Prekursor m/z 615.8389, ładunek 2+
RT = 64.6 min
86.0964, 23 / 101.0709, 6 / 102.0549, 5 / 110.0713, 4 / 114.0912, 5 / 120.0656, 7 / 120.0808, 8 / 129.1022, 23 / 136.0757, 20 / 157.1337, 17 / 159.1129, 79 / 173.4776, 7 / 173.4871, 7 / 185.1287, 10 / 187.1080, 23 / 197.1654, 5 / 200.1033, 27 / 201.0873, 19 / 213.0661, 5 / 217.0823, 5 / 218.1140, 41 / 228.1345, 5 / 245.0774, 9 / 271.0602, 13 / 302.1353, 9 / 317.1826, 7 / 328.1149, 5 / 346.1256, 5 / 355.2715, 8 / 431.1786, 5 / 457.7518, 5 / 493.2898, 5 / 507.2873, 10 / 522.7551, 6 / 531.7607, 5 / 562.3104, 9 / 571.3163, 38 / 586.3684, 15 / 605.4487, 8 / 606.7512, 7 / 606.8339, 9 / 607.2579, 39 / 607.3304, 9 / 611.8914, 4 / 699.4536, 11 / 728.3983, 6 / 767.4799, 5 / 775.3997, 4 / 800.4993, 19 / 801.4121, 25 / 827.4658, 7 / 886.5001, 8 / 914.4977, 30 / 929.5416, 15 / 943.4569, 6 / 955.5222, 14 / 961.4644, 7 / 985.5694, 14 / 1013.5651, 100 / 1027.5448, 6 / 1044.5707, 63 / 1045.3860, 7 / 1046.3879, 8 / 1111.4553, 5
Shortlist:
* SVDETLRLVQA [0.99]
Modifications: none
Molecular formula: C52H91N15O19
Calculated monoisotopic mass: 1229.6616 Da
Mass error: +1.4 ppm
Explained intensity: 70%
Bonds covered: 9 of 10
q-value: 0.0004
Order not fixed by the main ion series: S1-V2
Interpreted peaks:
mz,ion
86.0964,imm L/I
101.0709,imm Q
102.0549,imm E
159.1129,a2
187.1080,b2
200.1033,y2-H2O
201.0873,y2-NH3
217.0823,internal-DE-CO
218.1140,y2
228.1345,internal-VQ
245.0774,internal-DE
302.1353,b3
317.1826,y3
328.1149,internal-DET-H2O
346.1256,internal-DET
431.1786,b4
457.7518,b8²⁺
507.2873,b9²⁺
562.3104,b10-H2O²⁺
571.3163,b10²⁺
586.3684,y5
606.8339,prec-H2O²⁺
607.3304,prec-NH3²⁺
699.4536,y6
800.4993,y7
801.4121,b7
886.5001,a8
914.4977,b8
929.5416,y8
985.5694,a9
1013.5651,b9
1027.5448,y9-NH3
1044.5707,y9

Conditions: The sample originates from Homo sapiens. Conditions of this sample: run type: fraction series; strain: SK-N-MC expressing HLA-A*02:01; material: cells; health: Ewing sarcoma; treatment: interferon gamma; dose: 100 IU/mL; time: 24 h; extract: HLA class I peptides (bb7.2 immunoprecipitation); fraction: 10. The peptides under study were measured in the absence of a protease digestion step. Acquired on Orbitrap Fusion with HCD.